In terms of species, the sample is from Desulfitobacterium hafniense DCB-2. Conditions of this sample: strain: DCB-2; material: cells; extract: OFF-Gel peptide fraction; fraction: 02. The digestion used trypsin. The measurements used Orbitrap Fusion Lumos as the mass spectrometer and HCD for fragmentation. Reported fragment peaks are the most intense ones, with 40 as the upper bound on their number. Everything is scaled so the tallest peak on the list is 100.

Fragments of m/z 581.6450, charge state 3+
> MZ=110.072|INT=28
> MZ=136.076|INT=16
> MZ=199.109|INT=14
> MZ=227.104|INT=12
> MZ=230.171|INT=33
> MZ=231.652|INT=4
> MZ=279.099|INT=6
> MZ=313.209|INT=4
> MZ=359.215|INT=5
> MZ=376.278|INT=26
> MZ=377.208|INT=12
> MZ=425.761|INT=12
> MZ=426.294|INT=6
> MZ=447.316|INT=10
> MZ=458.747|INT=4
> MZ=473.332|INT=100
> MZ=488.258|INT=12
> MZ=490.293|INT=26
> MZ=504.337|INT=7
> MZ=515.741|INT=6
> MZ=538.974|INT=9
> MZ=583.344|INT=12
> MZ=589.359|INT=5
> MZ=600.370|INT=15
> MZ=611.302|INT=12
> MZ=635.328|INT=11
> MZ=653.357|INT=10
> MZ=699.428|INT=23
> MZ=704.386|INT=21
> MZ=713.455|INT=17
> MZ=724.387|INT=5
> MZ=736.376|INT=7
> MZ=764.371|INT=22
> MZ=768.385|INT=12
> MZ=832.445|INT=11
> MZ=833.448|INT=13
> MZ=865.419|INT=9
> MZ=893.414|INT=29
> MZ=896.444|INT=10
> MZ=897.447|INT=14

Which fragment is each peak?
376.278 y(1); 447.316 y(2); 600.370 y(3); 713.455 y(4); 425.761 y(5)^2+; 359.215 b(1); 488.258 b(2); 635.328 b(3); 764.371 b(4); 893.414 b(5); 515.741 b(6)^2+; 583.344 y(3)-NH3; 736.376 a(4); 865.419 a(5); 110.072 imm H; 230.171 tag ion

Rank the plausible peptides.
(+229.16)-EEFEEHIH(+15.99)AK(+229.16) (high)